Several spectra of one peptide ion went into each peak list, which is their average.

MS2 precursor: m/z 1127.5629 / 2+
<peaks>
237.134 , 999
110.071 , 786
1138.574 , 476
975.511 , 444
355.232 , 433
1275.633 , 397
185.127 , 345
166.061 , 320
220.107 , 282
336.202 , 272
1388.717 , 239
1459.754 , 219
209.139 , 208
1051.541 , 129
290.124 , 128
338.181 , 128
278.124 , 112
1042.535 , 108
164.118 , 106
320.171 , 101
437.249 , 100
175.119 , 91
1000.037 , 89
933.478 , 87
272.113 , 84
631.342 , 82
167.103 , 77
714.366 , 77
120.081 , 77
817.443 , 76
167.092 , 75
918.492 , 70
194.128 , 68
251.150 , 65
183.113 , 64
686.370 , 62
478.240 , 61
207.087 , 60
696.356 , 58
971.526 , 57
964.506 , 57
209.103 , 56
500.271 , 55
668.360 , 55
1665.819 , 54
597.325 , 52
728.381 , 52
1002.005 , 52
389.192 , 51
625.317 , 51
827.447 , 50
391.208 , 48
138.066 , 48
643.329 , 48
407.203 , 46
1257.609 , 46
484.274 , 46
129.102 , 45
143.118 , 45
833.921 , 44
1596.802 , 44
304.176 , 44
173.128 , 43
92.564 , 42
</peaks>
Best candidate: VHVMS(cam)HALHYGTSVFEGIR(cam) (prob. 0.60)
Peak identities:
ion	m/z
b2	237.134
b3	336.202
b9-18	1051.541
a2	209.139
H immonium	110.071
F immonium	120.081

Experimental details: Source species: Escherichia coli. These are HCD spectra.